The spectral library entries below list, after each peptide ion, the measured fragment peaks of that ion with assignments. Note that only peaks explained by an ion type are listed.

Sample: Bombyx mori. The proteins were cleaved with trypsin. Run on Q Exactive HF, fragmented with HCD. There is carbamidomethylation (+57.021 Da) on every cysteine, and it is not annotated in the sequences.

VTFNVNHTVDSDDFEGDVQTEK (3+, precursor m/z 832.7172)
- 120.081: 100 immonium F
- 129.102: 12 y1-18
- 130.086: 8 y1-17
- 147.113: 15 y1
- 173.129: 40 a2
- 183.113: 7 b2-18
- 201.124: 33 b2
- 203.067: 6 int(DS)
- 221.129: 8 int(TF-28)
- 249.124: 8 int(TF)
- 258.145: 6 y2-18
- 262.119: 7 int(FN)
- 276.156: 7 y2
- 277.119: 6 int(FE)
- 318.094: 7 int(DSD)
- 330.182: 7 b3-18
- 377.204: 25 y3
- 433.121: 7 int(DSDD)
- 462.236: 6 b4
- 487.252: 5 y4-18
- 488.235: 8 y4-17
- 505.263: 18 y4
- 526.749: 7 y9^2
- 604.331: 21 y5
- 665.307: 6 b12^2
- 719.358: 11 y6
- 722.821: 26 b13^2
- 776.379: 93 y7
- 796.357: 12 b14^2
- 812.408: 8 b7
- 826.708: 8 p-18^3
- 827.041: 15 p-17^3
- 860.878: 13 b15^2
- 887.413: 9 y8-18
- 905.422: 59 y8
- 913.454: 8 b8
- 946.903: 5 b17^2
- 1012.525: 11 b9
- 1052.491: 22 y9
- 1074.971: 7 y19^2
- 1127.550: 10 b10
- 1148.506: 20 y20^2
- 1167.519: 14 y10
- 1199.033: 6 y21^2
- 1199.530: 10 y21^2 13C
- 1282.548: 6 y11
- 1329.609: 6 b12
- 1369.580: 6 y12
- 1427.616: 5 b13-17
- 1444.635: 23 b13
- 1484.605: 10 y13
Confidence in the match: 99%